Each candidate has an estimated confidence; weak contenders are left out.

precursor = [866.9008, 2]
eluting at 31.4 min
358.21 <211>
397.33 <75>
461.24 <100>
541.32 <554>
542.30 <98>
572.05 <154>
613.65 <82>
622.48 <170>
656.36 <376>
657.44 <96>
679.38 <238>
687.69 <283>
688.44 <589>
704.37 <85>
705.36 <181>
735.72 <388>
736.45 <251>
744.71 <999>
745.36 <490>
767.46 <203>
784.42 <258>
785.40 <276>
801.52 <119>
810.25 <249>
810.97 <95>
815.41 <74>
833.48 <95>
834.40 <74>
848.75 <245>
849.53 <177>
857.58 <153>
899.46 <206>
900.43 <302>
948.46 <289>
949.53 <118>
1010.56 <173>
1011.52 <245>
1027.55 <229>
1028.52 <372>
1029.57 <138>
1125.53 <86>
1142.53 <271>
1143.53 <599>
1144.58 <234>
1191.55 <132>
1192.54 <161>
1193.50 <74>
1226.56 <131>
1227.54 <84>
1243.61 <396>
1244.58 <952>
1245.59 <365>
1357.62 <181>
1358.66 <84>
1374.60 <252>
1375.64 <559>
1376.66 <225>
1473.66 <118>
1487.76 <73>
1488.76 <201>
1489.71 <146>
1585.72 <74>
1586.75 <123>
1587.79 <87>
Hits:
1) IMIMTDQDQ(deam)DGSHIK - good
2) IMIMTDQ(deam)DQDGSHIK - speculative
Mods: deamidation on Q9
Formula: C71H117N19O27S2
Mass error: +3.6 ppm
Explained intensity: 64%
Backbone bonds with an ion: 12 of 14
Residues the ladder does not order: I1-M2, G11-S12
Peak identities, taking the likeliest candidate:
b3	358.21
y3	397.33
a4	461.24
y5	541.32
y5 isotope	542.30
y6	656.36
y6 isotope	657.44
y12++	688.44
b6	705.36
y13++	744.71
y7	785.40
y14-H2O++	801.52
b7-H2O	815.41
b7	833.48
y8	900.43
b8	948.46
b8 isotope	949.53
y9-NH3	1011.52
y9	1028.52
y9 isotope	1029.57
y10-H2O	1125.53
y10	1143.53
y10 isotope	1144.58
b10	1192.54
b10 isotope	1193.50
y11-H2O	1226.56
y11	1244.58
y11 isotope	1245.59
y12-H2O	1357.62
y12-H2O isotope	1358.66
y12	1375.64
y12 isotope	1376.66
b13	1473.66
y13	1488.76
y13 isotope	1489.71
b14	1586.75
b14 isotope	1587.79

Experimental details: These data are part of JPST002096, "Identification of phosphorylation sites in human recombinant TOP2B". The sample material stems from Homo sapiens. Recorded for this sample: strain: HEK293 (protein source); material: recombinant deubiquitinated TOP2B protein, gel band; treatment: ERK2 kinase; method: nano C18 LC-MS/MS, LTQ-Orbitrap Velos Pro, CID top-10. Enzyme used for proteolysis: trypsin. Fragmentation: CID. The fragment scans are low resolution (about ±0.5 m/z).